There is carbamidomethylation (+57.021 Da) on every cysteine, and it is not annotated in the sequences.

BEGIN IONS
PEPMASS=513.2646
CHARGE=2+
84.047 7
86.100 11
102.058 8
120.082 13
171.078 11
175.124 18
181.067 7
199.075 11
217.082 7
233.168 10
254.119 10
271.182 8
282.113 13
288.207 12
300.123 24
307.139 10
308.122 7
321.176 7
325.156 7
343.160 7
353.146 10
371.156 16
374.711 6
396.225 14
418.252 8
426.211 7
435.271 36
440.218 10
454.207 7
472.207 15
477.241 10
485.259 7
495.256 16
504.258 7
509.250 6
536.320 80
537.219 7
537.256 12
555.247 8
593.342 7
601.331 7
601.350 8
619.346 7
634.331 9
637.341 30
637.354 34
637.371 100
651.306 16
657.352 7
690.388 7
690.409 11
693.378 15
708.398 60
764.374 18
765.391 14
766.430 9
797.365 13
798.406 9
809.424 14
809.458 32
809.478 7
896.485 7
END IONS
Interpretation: ESTATTFLR 99%
Formula: C44H72N12O16; Calculated mass: 1024.5189 Da; Neutral mass: 1024.515 Da
Peak labels: {"y5": 637.371, "y4": 536.320, "y6": 708.398, "y3": 435.271, "y7": 809.458, "b3-H2O": 300.123, "b4-H2O": 371.156, "b5-H2O": 472.207, "y7-H2O++": 396.225, "immonium F": 120.082, "y2": 288.207, "b2-H2O": 199.075, "y2-NH3": 271.182, "y3-NH3": 418.252, "y5-H2O": 619.346, "precursor-H2O++": 504.258, "y6-H2O": 690.388, "y8": 896.485, "b2": 217.082}

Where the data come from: Biological source: Homo sapiens. Enzymatic digestion was performed using trypsin. Instrument: TripleTOF 5600.